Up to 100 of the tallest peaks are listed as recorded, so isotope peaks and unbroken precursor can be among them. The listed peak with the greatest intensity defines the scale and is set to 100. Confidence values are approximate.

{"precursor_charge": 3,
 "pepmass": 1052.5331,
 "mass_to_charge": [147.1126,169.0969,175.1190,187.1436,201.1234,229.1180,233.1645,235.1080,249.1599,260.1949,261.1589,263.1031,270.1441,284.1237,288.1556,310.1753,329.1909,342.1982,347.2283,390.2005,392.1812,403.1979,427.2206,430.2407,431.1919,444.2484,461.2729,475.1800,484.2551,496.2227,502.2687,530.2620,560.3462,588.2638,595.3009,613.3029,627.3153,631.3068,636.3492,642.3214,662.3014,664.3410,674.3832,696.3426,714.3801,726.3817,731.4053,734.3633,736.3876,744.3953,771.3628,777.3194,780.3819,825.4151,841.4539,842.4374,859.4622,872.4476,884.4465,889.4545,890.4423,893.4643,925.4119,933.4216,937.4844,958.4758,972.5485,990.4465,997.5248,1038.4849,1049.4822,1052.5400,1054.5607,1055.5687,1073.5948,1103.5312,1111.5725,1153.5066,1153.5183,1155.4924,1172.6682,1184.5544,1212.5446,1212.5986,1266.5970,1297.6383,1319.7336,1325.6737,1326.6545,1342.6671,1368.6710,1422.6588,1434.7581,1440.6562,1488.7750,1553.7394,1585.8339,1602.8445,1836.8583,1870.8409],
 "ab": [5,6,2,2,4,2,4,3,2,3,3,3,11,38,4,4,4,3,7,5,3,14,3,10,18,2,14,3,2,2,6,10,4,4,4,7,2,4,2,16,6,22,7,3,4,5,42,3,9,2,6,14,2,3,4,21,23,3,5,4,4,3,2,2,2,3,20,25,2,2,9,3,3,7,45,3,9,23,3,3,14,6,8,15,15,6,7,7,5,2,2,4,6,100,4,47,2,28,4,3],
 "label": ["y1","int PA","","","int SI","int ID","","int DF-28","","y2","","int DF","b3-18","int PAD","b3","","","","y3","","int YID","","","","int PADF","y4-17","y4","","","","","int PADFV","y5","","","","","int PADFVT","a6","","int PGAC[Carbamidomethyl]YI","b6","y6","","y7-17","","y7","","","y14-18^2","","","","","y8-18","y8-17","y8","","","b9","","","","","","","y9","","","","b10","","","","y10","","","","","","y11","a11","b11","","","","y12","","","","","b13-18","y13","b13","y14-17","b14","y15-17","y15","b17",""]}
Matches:
1. SSIYGRPGAC[Carbamidomethyl]YIDIPADFVTLQGNVNSIK (prob. 99%)
Formula: C140H219N37O44S
Monoisotopic mass: 3154.5757 Da
Matched intensity: 65%
Bond coverage: 20 of 28
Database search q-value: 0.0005
Order taken from the database: S1-I3, Y4-R6, P7-A9, I12-D13, P15-A16

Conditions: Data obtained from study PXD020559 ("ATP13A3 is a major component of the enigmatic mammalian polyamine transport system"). Derived from Cricetulus griseus. Conditions of this sample: strain: CHO cells; material: cells; extract: membrane fraction. Digestion: trypsin. MS used: Q Exactive HF. The software merged each recognised isotope cluster into one peak at charge 1.